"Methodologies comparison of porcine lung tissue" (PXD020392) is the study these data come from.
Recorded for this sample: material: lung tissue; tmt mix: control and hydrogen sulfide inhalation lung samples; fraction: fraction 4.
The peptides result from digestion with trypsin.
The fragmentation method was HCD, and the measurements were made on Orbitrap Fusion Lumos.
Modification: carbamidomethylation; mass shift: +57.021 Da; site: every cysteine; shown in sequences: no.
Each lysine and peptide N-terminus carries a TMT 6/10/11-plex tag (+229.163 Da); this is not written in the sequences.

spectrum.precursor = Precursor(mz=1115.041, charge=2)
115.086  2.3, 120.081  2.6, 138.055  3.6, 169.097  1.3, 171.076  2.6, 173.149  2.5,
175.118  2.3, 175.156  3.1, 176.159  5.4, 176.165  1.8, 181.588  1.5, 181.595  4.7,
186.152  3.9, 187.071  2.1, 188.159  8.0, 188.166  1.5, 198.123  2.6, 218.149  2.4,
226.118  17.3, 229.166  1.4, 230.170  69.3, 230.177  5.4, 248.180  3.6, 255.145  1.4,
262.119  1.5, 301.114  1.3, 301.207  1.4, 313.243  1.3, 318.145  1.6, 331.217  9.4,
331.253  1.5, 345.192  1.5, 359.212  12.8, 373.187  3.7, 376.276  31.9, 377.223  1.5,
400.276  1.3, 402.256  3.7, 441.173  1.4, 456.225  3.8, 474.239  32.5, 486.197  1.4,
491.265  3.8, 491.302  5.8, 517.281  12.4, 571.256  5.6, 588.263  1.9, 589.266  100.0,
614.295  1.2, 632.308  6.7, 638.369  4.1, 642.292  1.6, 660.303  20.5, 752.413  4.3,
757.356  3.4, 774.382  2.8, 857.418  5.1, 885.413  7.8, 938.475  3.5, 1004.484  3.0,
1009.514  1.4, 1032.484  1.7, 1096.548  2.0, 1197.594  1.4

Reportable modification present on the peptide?
No modification to report.

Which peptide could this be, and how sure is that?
{"EDDAPQFTSAGENFDK": 0.99}

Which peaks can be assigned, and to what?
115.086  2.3 [none], 120.081  2.6 [immonium F], 138.055  3.6 [none], 169.097  1.3 [int. AP], 171.076  2.6 [none], 173.149  2.5 [none],
175.118  2.3 [none], 175.156  3.1 [none], 176.159  5.4 [none], 176.165  1.8 [none], 181.588  1.5 [none], 181.595  4.7 [none],
186.152  3.9 [none], 187.071  2.1 [int. DA], 188.159  8.0 [none], 188.166  1.5 [none], 198.123  2.6 [int. PQ-CO], 218.149  2.4 [none],
226.118  17.3 [int. PQ], 229.166  1.4 [none], 230.170  69.3 [whole tag], 230.177  5.4 [none], 248.180  3.6 [none], 255.145  1.4 [none],
262.119  1.5 [int. NF], 301.114  1.3 [int. GEN], 301.207  1.4 [none], 313.243  1.3 [none], 318.145  1.6 [none], 331.217  9.4 [a1],
331.253  1.5 [none], 345.192  1.5 [none], 359.212  12.8 [b1], 373.187  3.7 [int. PQF], 376.276  31.9 [y1], 377.223  1.5 [none],
400.276  1.3 [none], 402.256  3.7 [none], 441.173  1.4 [none], 456.225  3.8 [b2-H2O], 474.239  32.5 [b2], 486.197  1.4 [none],
491.265  3.8 [none], 491.302  5.8 [y2], 517.281  12.4 [none], 571.256  5.6 [b3-H2O], 588.263  1.9 [none], 589.266  100.0 [b3],
614.295  1.2 [none], 632.308  6.7 [a4], 638.369  4.1 [y3], 642.292  1.6 [b4-H2O], 660.303  20.5 [b4], 752.413  4.3 [y4],
757.356  3.4 [b5], 774.382  2.8 [none], 857.418  5.1 [a6], 885.413  7.8 [b6], 938.475  3.5 [y6], 1004.484  3.0 [a7],
1009.514  1.4 [y7], 1032.484  1.7 [b7], 1096.548  2.0 [y8], 1197.594  1.4 [y9]

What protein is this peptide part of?
Cytosol aminopeptidase (LAP3, P28839), residues 46 to 61 (not unique: other genes encoding it, 4).

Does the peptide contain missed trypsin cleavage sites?
It has none.

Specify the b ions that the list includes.
b1, b2, b3, b4, b5, b6 and b7.